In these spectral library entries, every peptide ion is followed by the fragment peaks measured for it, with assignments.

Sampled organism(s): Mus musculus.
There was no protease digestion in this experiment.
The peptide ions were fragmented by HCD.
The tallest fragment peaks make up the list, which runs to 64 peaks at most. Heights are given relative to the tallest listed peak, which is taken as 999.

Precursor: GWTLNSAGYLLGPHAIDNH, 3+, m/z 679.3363
102.056 122
110.072 436 imm. H
120.081 535
129.102 592
130.065 456
132.081 345
136.076 480 imm. Y
143.118 220
156.077 345 y(1)
159.092 208 imm. W
169.086 126
169.134 433
171.113 172
173.129 93
184.074 178 y(3)-H2O++
187.087 221
187.144 415
188.071 91
197.129 346
201.124 144
202.082 128
210.088 106
215.139 199
216.098 118 internal SAG
216.113 468 a(2)
226.119 88
228.098 186
229.118 189
244.108 795 b(2)
249.124 116
258.145 157
266.150 304
270.120 190 y(2)
277.118 449
284.161 426
286.140 348
292.129 90 internal AGY
313.212 172
327.145 293 b(3)-H2O
345.156 318 b(3)
351.239 90
369.250 150
376.187 96
379.234 249
385.147 100 y(3)
394.198 187
397.245 118
405.214 201 internal AGYL
433.209 126
534.255 92
562.251 124
572.282 110 b(5)
653.831 181 y(12)++
689.349 143 y(13)++
732.865 203 y(14)++
789.887 232 y(15)++
803.379 178 y(7)
860.401 416 y(8)
961.547 999
973.485 260 y(9)
999.535 104
1086.571 103 y(10)
1161.664 226
1306.656 88 y(12)
Conf.: good

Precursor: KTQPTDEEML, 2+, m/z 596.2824
102.056 149 imm. E
104.054 999 imm. M
110.072 76
116.071 83
120.081 111
122.028 74
129.103 307
130.050 186
132.102 804 y(1)
136.076 112
145.061 305
147.077 59
148.061 48
155.082 53
156.077 57
162.022 112
171.113 45 internal PT-CO
173.093 46
177.033 131
179.049 331
181.061 57
184.074 81
184.170 82
195.113 136
199.072 57 internal TD-H2O
199.108 50 internal PT
212.140 152 b(2)-H2O
213.124 220 b(2)-NH3
215.140 87
217.082 67 internal TD
226.119 77 internal QP
230.114 89 internal TQ
230.150 45 b(2)
233.060 125
241.082 49 internal EE-H2O
245.077 96 internal DE
251.070 74
259.093 78 internal EE
263.143 519 y(2)
289.155 54
296.172 85
306.076 44
308.092 287
314.135 96 internal PTD
314.183 151
322.188 64
340.162 48
340.199 60 b(3)-H2O
341.183 73 b(3)-NH3
358.209 265 b(3)
374.120 76 internal DEE
425.167 50
443.178 139 internal PTDE
554.211 70
572.221 280 internal PTDEE
671.337 114 b(6)
703.262 87 internal PTDEEM
800.380 164 b(7)
834.357 69 y(7)
901.428 50 a(8)
911.412 167 b(8)-H2O
929.423 732 b(8)
1042.454 58 b(9)-H2O
1060.464 176 b(9)
Conf.: firm

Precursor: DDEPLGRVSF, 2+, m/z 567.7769
102.056 117 imm. E
104.108 92
120.081 274 imm. F
129.103 262
130.050 206
133.086 60
136.062 68
136.076 173
145.061 147
148.043 662
151.112 70
152.107 77
162.022 149
166.087 245 y(1)
177.033 136
179.049 395
181.098 58
182.166 57
183.150 241
184.074 931
184.170 312
185.056 306
189.124 80
198.149 155
198.160 75
203.067 369 a(2)
207.113 57
211.144 92
213.051 68 b(2)-H2O
213.112 72
213.124 80
227.103 104
231.062 698 b(2)
233.059 128
239.175 83
245.077 63
253.119 151 y(2)
253.195 65
262.148 275
267.193 63
281.191 103
299.201 427
299.208 64
308.092 264
317.212 464
342.094 69 b(3)-H2O
354.192 80
360.104 111 b(3)
373.238 142
388.227 579 y(7)++
391.249 196
409.259 162
468.260 195
468.297 126
514.258 77
532.269 172
550.339 61
550.375 73
565.310 465 y(5)
584.833 63
634.368 167
644.410 63
678.394 299 y(6)
775.447 999 y(7)
Conf.: firm

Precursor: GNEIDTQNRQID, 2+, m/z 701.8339
101.072 318 imm. Q
102.056 310 imm. E
110.072 304
116.071 272
120.081 232
123.081 152
127.050 167
129.103 950
130.050 252
136.062 237
136.076 300
142.027 229
147.077 411
148.061 153
155.045 188 b(2)-NH3
159.065 207
171.113 168
172.072 698 b(2)
173.092 212
183.149 145
184.074 331
185.092 183
197.081 133
197.129 213
199.097 214
199.181 375
201.087 141
201.124 157
209.081 179
211.144 215
213.124 297
215.139 237
216.063 154
216.098 281
217.082 308
217.155 213
227.128 172
227.176 161
229.107 153
229.119 142 y(2)-H2O
230.114 164
240.135 150
242.150 257
243.134 338
244.093 141
245.077 230
258.109 138
260.161 162
270.145 462
271.177 155
284.088 362 b(3)-NH3
301.115 999 b(3)
357.213 214
369.178 266
487.195 133
645.332 180 y(5)
651.372 206
671.337 625
846.368 180
874.438 323 y(7)
956.407 141
989.465 876 y(8)
1102.550 256 y(9)
1156.538 146 b(10)
Conf.: firm